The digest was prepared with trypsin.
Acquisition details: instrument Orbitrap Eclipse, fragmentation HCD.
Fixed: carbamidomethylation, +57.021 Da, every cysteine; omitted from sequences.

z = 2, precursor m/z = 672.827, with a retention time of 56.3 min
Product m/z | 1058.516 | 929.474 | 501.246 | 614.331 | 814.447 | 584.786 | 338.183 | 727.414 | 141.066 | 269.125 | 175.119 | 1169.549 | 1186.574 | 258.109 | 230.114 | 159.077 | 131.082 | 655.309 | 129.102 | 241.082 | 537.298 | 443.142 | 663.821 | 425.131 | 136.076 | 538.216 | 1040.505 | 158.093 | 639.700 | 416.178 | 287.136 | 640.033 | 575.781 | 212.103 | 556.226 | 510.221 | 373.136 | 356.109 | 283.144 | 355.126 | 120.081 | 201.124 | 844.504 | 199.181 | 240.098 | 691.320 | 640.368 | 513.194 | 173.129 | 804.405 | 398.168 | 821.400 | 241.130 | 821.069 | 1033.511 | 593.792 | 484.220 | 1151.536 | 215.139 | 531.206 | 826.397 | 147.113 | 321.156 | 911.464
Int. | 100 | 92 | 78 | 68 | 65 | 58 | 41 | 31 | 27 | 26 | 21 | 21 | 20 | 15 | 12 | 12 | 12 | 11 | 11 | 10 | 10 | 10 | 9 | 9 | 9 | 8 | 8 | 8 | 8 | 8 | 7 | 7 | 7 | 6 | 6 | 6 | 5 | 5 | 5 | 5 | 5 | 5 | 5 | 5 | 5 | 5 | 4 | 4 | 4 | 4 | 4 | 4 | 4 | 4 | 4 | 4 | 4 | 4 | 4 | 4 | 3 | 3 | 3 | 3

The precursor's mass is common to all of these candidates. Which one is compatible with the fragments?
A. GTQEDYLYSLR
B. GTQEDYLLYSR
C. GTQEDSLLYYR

Result: C, GTQEDSLLYYR. Matched b and y ion counts: 10 for A, 10 for B and 14 for C.

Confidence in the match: very strong
Ions assigned: a2+ 131.082; imm. Y 136.076; b2-H2O+ 141.066; y1-NH3+ 158.093; b2+ 159.077; internal-SL-CO 173.129; y1+ 175.119; internal-SL 201.124; internal-TQ-H2O 212.103; internal-TQ 230.114; internal-QE-H2O 240.098; internal-QE 258.109; b3-H2O+ 269.125; b3+ 287.136; y2-NH3+ 321.156; y2+ 338.183; internal-QED-H2O 355.126; internal-QED 373.136; b4-H2O+ 398.168; b4+ 416.178; y3-NH3+ 484.220; y3+ 501.246; b5-H2O+ 513.194; b5+ 531.206; y9-H2O++ 584.786; y9++ 593.792; y4+ 614.331; precursor-H2O++ 663.821; y5+ 727.414; y6+ 814.447; b8-H2O+ 826.397; y7-H2O+ 911.464; y7+ 929.474; y8-H2O+ 1040.505; y8+ 1058.516; y9-NH3+ 1169.549; y9+ 1186.574